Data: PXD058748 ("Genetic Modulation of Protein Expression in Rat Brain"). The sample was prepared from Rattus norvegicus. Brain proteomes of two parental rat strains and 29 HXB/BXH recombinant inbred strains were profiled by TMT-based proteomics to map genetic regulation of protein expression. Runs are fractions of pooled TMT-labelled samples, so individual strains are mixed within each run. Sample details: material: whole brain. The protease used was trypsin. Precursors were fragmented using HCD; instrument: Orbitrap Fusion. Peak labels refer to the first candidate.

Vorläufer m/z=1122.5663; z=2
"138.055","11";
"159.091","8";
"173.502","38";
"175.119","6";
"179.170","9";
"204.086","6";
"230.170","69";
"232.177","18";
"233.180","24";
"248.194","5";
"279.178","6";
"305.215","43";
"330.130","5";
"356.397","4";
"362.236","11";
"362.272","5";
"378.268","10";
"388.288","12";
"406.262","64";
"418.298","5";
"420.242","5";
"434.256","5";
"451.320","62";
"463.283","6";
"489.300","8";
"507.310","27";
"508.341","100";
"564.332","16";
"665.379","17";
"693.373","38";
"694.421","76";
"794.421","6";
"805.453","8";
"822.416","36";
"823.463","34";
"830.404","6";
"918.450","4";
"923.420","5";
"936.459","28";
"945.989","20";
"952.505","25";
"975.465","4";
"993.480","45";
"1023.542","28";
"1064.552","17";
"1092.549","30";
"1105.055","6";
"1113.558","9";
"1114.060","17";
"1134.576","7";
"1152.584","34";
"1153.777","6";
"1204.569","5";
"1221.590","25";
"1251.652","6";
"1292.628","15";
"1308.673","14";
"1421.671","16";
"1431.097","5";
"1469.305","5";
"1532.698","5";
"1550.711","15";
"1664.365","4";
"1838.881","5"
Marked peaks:
159.091: imm. W
305.215: tag ion
330.130: internal EAE
378.268: a1
406.262: b1
451.320: y1
489.300: b2-18
507.310: b2
508.341: y2
564.332: b3
665.379: a4
693.373: b4
694.421: y3
794.421: a5
805.453: y4-18
822.416: b5
823.463: y4
918.450: b6-18
936.459: b6
952.505: y5
975.465: b7-18
993.480: b7
1023.542: y6
1064.552: a8
1092.549: b8
1113.558: p-18^2
1114.060: p-17^2
1134.576: y7-18
1152.584: y7
1204.569: b9-17
1221.590: b9
1251.652: y8
1292.628: b10
1308.673: y9
1421.671: b11
1532.698: b12-18
1550.711: b12
1838.881: y14
Rank 1: (tmtpro)-TTGEENGVEAEEWGK(tmtpro) [99%]
Chemical formula: C84[13C]14H152N20[15N]4O35
Intensity explained: 75%
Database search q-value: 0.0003
Measured neutral mass: 2243.118 Da
Residues the ladder does not order: none